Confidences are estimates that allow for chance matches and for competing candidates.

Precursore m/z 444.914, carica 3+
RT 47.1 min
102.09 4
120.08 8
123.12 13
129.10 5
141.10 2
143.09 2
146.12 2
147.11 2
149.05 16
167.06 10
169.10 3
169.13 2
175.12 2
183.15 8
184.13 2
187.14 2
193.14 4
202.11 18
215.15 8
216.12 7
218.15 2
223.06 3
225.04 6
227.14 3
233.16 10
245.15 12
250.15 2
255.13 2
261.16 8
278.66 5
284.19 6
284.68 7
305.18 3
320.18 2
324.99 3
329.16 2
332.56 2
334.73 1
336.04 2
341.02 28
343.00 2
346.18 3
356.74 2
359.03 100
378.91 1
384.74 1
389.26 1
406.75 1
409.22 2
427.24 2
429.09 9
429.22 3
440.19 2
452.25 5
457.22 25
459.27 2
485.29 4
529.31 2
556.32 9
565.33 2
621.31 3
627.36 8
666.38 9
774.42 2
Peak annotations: 120.08 [immonium F] | 129.10 [y1-H2O] | 147.11 [y1] | 218.15 [y2] | 305.18 [y3] | 329.16 [b3] | 429.22 [a4] | 440.19 [b4-NH3] | 452.25 [y4] | 457.22 [b4] | 565.33 [y5] | 666.38 [y6]
Putative IDs:
  RDGQPITLFSAK, 90%
Elemental formula: C59H97N17O18
Explained intensity: 16%
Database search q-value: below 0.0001
Source protein: Large ribosomal subunit protein eL24-related N-terminal domain-containing protein (Esi_0136_0063, D7FJT2)
Order taken from the database: R1-G3, P5-I6

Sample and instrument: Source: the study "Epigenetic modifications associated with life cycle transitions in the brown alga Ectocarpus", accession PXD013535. Sample: Ectocarpus siliculosus. Sample conditions: strain: Ec32; material: histones from isolated nuclei; extract: acid-extracted histones, SDS-PAGE gel band, protease digest. Cleavage enzyme: trypsin. Acquired on Q Exactive HF-X with HCD.